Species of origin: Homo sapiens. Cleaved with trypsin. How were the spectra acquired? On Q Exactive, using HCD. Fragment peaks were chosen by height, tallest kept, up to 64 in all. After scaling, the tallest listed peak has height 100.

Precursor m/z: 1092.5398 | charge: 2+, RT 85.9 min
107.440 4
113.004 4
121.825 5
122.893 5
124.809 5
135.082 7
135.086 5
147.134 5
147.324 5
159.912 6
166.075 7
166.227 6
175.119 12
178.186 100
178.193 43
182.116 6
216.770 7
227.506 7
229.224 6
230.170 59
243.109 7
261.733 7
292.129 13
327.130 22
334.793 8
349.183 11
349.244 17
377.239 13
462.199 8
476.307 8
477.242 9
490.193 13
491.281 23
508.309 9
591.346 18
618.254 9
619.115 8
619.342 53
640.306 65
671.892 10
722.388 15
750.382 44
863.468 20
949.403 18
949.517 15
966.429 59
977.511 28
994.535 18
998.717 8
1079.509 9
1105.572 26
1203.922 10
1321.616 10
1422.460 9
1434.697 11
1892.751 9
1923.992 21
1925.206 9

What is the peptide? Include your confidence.
- [+229.1629]-FNQMLNQIPNDYQSSR - 0.99

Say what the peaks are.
{"640.306": "y(5)", "230.170": "tag ion", "966.429": "y(8)", "619.342": "b(3)", "750.382": "b(4)", "977.511": "b(6)", "1105.572": "b(7)", "491.281": "b(2)", "327.130": "internal PND", "863.468": "b(5)", "591.346": "a(3)", "949.403": "y(8)-NH3", "349.244": "a(1)", "949.517": "a(6)", "722.388": "a(4)", "490.193": "internal PNDY", "377.239": "b(1)", "292.129": "internal YQ", "175.119": "y(1)", "1434.697": "y(12)", "349.183": "y(3)", "1321.616": "y(11)", "477.242": "y(4)", "1079.509": "y(9)", "618.254": "internal PNDYQ", "243.109": "internal NQ"}

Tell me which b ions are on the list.
b1, b2, b3, b4, b5, b6 and b7.

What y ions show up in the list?
y1, y3, y4, y5, y8, y9, y11 and y12.

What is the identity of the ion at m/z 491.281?
m/z 491.281 is due to b(2), that is, the first 2 residues (FN), charge 1+.